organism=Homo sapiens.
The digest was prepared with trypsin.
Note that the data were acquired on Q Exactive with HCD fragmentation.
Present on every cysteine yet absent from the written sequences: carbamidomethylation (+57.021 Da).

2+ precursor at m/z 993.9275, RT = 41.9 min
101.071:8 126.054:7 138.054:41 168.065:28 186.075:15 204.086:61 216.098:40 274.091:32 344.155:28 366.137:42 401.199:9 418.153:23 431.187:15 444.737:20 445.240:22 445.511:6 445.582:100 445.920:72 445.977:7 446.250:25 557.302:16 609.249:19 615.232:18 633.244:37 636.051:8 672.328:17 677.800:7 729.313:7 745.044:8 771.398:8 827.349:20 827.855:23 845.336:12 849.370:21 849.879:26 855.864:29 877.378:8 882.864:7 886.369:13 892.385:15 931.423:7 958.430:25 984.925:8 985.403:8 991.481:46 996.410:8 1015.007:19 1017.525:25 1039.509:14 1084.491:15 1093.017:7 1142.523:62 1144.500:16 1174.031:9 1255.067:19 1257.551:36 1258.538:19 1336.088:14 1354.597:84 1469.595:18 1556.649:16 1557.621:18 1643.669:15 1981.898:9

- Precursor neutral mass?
  Neutral mass: 1985.840 Da; formula: (m/z − 1.00728) × 2.

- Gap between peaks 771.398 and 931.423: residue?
  The two peaks differ by 160.025; this matches cysteine (C) with carbamidomethylation, residue mass 160.031.

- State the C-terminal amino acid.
  The residue is glycine (G).

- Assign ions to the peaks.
  101.071 [imm(Q)] | 216.098 [b2] | 344.155 [b3] | 401.199 [y4] | 418.153 [int. QSSD] | 431.187 [b4] | 557.302 [y5] | 615.232 [b6-H2O] | 633.244 [b6] | 672.328 [y6] | 677.800 [y12++] | 771.398 [y7] | 845.336 [b8] | 877.378 [y16-H2O++] | 882.864 [b16-H2O++] | 886.369 [y16++] | 931.423 [y8] | 984.925 [p-H2O++] | 985.403 [p-NH3++] | 1142.523 [y10] | 1257.551 [y11] | 1354.597 [y12] | 1556.649 [y14] | 1643.669 [y15]

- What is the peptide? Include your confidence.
  SQQSSDPDPNCVDRPVEG
Confidence in the match: 0.99

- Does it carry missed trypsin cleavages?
  No, none.